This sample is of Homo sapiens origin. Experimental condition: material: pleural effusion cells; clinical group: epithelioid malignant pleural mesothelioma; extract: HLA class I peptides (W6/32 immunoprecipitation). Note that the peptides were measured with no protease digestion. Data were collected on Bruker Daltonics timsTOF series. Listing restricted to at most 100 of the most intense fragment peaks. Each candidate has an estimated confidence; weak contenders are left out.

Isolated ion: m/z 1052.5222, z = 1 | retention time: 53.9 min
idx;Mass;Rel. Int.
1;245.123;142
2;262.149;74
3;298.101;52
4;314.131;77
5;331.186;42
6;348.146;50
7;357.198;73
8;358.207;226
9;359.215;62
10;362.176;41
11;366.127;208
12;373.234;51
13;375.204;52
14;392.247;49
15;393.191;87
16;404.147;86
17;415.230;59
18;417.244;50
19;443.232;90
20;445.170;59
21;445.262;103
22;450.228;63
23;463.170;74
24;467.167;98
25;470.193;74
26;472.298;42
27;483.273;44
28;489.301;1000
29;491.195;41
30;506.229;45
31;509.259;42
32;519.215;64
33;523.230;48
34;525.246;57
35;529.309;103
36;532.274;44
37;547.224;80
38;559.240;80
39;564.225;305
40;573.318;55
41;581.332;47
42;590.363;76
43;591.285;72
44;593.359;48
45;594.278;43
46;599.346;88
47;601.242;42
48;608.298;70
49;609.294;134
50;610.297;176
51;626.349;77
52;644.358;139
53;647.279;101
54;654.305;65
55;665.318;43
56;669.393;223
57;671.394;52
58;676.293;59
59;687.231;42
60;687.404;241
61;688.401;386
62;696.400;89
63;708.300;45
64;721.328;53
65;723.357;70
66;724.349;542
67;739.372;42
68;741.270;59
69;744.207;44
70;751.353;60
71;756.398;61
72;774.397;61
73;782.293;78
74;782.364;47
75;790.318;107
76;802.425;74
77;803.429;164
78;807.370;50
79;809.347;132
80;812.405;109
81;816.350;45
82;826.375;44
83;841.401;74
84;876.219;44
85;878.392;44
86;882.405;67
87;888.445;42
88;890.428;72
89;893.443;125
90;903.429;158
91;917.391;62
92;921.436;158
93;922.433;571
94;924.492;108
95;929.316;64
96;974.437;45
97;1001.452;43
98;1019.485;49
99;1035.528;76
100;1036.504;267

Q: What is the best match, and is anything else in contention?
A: {"AFESEPLFL": "99%"}

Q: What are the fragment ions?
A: b3 (348.146); y3 (392.247); y4 (489.301); b5 (564.225); b7 (774.397); a8 (893.443); b8-H2O (903.429); b8 (921.436); parent-NH3 (1035.528)

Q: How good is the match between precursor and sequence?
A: A theoretical m/z of 1052.5299 puts the error at -7.3 ppm.

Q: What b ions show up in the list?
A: b3, b5, b7 and b8.

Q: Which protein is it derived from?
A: Pogo transposable element with ZNF domain (POGZ, Q7Z3K3), residues 568 to 576.